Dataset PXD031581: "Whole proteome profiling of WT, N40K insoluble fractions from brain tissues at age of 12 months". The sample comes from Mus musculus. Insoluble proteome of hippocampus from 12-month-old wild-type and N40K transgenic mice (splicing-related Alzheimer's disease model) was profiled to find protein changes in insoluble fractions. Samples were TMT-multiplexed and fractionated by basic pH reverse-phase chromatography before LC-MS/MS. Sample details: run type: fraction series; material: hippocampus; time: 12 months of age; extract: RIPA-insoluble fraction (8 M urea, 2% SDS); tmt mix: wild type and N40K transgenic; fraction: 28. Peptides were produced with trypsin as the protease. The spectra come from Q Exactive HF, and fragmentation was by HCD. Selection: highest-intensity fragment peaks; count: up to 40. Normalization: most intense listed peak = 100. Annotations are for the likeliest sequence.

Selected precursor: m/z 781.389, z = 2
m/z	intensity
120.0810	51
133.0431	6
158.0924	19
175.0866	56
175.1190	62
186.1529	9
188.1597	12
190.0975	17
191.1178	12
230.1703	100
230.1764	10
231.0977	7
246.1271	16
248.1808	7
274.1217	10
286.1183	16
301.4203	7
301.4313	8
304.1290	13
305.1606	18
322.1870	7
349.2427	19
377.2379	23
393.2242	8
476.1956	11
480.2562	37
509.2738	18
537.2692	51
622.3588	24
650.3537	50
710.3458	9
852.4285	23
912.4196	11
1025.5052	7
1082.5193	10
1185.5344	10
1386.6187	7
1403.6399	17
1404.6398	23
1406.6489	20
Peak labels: imm F 120.0810, imm C(cam) 133.0431, y1-NH3 158.0924, y1 175.1190, cleaved tag 230.1703, TE internal 231.0977, C(cam)I-CO internal 246.1271, C(cam)I internal 274.1217, W(ox)T-H2O internal 286.1183, W(ox)T internal 304.1290, y2-NH3 305.1606, y2 322.1870, a1 349.2427, b1 377.2379, y3 393.2242, C(cam)IW(ox) internal 476.1956, y4 480.2562, a2 509.2738, b2 537.2692, a3 622.3588, b3 650.3537, y6 710.3458, b4 852.4285, y7 912.4196, y8 1025.5052, b6 1082.5193, y9 1185.5344
Matches:
1) (tmt)-FC(cam)IW(ox)TESAFR, fairly high
Modifications: a TMT 6/10/11-plex tag on the N-terminus, carbamidomethylation on C2 and oxidation on W4 | Elemental formula: C69[13C]4H105N16[15N]O19S | Theoretical neutral mass: 1560.7598 Da | Protein match: Large ribosomal subunit protein uL4 (Rpl4, Q9D8E6) | Position in protein: 249-258 | Organism: Mus musculus | Measured neutral mass: 1560.763 Da | Order not fixed by the main ion series: T5-E6